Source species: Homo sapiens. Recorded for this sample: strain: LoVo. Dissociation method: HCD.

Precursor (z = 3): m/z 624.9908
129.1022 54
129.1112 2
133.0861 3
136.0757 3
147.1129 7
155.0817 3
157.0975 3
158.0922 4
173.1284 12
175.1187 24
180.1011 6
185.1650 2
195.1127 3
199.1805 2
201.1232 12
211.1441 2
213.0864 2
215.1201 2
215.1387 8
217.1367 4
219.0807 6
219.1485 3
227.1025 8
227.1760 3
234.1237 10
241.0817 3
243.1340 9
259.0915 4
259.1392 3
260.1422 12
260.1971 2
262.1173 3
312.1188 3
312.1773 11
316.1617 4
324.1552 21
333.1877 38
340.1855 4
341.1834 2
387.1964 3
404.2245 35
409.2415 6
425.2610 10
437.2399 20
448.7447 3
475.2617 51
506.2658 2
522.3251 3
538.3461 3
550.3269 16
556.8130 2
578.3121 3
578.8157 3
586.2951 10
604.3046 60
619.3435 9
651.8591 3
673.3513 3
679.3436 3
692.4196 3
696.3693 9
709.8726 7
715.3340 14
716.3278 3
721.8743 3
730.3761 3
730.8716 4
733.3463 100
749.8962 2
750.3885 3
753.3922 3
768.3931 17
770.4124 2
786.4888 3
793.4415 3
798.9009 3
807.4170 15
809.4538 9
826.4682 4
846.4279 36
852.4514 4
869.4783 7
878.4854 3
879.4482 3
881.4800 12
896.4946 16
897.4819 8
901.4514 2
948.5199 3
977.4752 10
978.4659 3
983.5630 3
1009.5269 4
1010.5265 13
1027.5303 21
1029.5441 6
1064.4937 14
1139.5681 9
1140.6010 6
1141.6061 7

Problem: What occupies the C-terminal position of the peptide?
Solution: That is arginine (R).

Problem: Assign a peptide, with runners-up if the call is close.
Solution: MKPPEILSMIEEAAGTR
Confidence: 0.98
Close rivals: none close

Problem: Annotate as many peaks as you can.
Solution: 158.0922 = y1-NH3 | 173.1284 = int(LS-CO) | 175.1187 = y1 | 195.1127 = int(PP) | 199.1805 = int(IL-CO) | 201.1232 = int(LS) | 215.1387 = int(EI-CO) | 219.0807 = int(SM) | 227.1025 = int(PE) | 227.1760 = int(IL) | 241.0817 = int(EE-H2O) | 243.1340 = int(EI) | 259.0915 = int(EE) | 259.1392 = y2-NH3 | 260.1422 = b2 | 316.1617 = y3-NH3 | 324.1552 = int(PPE) | 333.1877 = y3 | 340.1855 = int(PEI) | 387.1964 = y4-NH3 | 404.2245 = y4 | 437.2399 = int(PPEI) | 448.7447 = b8++ | 475.2617 = y5 | 586.2951 = y6-H2O | 604.3046 = y6 | 679.3436 = b6-NH3 | 696.3693 = b6 | 715.3340 = y7-H2O | 716.3278 = y7-NH3 | 733.3463 = y7 | 798.9009 = y15-NH3++ | 807.4170 = y15++ | 809.4538 = b7 | 846.4279 = y8 | 878.4854 = b8-H2O | 879.4482 = b8-NH3 | 896.4946 = b8 | 977.4752 = y9 | 1009.5269 = b9-H2O | 1027.5303 = b9 | 1064.4937 = y10 | 1140.6010 = b10 | 1141.6061 = b10 13C

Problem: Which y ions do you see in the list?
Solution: y1, y3, y4, y5, y6, y7, y8, y9, y10 and y15.

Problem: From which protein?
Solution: Structural maintenance of chromosomes protein 2 (SMC2, O95347), residues 156 to 172.

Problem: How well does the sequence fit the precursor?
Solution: With a calculated m/z of 624.9901, the error comes to +1.1 ppm.

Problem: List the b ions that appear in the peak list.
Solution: b2, b6, b7, b8, b9 and b10.